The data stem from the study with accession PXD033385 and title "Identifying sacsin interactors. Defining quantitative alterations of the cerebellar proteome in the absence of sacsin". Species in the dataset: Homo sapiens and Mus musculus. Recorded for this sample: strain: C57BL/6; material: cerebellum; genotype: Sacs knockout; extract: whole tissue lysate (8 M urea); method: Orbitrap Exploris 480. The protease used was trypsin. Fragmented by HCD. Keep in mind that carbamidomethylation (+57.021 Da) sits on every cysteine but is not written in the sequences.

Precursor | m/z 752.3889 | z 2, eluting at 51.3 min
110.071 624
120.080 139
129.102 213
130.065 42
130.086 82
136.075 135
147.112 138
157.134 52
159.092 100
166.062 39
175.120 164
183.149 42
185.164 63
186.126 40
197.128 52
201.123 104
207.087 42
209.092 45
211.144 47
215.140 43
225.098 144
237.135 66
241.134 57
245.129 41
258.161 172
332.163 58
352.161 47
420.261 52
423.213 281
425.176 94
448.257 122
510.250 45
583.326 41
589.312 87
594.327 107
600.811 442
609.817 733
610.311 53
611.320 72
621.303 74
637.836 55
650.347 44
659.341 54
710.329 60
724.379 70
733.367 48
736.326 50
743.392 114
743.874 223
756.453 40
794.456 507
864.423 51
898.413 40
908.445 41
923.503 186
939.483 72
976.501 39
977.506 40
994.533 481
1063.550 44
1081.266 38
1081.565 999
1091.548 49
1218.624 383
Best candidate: WVHSAEPVYFLR
Assignment confidence: confident
Chemical formula: C73H102N18O17; Calculated mass: 1502.7670 Da; From protein: Immunoglobulin superfamily member 21 (Igsf21, Q7TNR6); Residues: 277-288; Taxon: Mus musculus; Observed mass: 1502.763 Da; Stretches of unproven order: P7-L11
Fragment assignments: 110.07 (immonium H) | 120.08 (immonium F) | 136.08 (immonium Y) | 159.09 (immonium W) | 175.12 (y1+) | 197.13 (internal-PV) | 207.09 (internal-HS-H2O) | 225.10 (internal-HS) | 237.14 (internal-VH) | 258.16 (a2+) | 423.21 (b3+) | 425.18 (internal-HSAE) | 510.25 (b4+) | 600.81 (y10-H2O++) | 609.82 (y10++) | 650.35 (y11-H2O++) | 659.34 (y11++) | 710.33 (b6+) | 743.39 (precursor-H2O++) | 743.87 (precursor-NH3++) | 794.46 (y6+) | 923.50 (y7+) | 977.51 (y8-NH3+) | 994.53 (y8+) | 1063.55 (y9-H2O+) | 1081.57 (y9+) | 1218.62 (y10+)